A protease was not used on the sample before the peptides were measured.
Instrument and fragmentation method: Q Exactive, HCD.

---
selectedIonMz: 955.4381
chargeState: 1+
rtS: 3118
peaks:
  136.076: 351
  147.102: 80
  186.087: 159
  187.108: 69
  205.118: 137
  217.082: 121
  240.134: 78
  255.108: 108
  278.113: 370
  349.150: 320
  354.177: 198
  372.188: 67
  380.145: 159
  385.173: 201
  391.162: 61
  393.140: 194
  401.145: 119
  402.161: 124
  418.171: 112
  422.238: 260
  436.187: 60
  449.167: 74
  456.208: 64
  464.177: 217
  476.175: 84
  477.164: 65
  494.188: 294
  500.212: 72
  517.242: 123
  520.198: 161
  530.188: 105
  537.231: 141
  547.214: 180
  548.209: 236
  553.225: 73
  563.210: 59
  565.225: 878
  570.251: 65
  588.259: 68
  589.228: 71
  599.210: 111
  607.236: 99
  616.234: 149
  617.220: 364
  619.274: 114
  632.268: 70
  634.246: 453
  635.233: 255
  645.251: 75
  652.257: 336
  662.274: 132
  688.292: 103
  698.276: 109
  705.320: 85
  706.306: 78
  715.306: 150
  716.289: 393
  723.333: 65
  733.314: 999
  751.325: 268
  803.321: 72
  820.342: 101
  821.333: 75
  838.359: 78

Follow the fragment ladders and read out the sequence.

A precursor at m/z 955.4381 with charge 1+ means a neutral mass of 954.431 Da.

b series, N-terminal end first, starting from the mass of a proton (1.007):
b2 217.082: +216.075 = a mass that would fit C + L/I, or D + T, or E + S
b3 380.145: +163.063 = Y
b4 494.188: +114.043 = N
b5 565.225: +71.037 = A
b6 652.257: +87.032 = S
b7 751.325: +99.068 = V
b8 838.359: +87.034 = S
Last b ion to MH+ minus water: 99.07 = V

Result: [216.075]YNASVSV, incomplete where a mass is shown.

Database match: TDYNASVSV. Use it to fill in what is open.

Gap 216.075 -> TD (216.075)
Peptide mass: 954.429 Da (calculated).

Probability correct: 99%
Labelled peaks:
y2+ +SV	205.12
b2+ +TD	217.08
b3+ +Y	380.15
b4+ +N	494.19
b5+ +A	565.23
b6+ +S	652.26
b7+ +V	751.33
b8+ +S	838.36
y2-H2O+	187.11
b4-H2O+	476.18
b4-NH3+	477.16
b5-H2O+	547.21
b6-H2O+	634.25
b6-NH3+	635.23
b7-H2O+	733.31
b8-H2O+	820.34
b8-NH3+	821.33
a5+	537.23
a7+	723.33
internal NA	186.09
internal YN	278.11
internal YNA	349.15
internal NASV	372.19
internal DYN	393.14
internal DYNA	464.18
imm. Y	136.08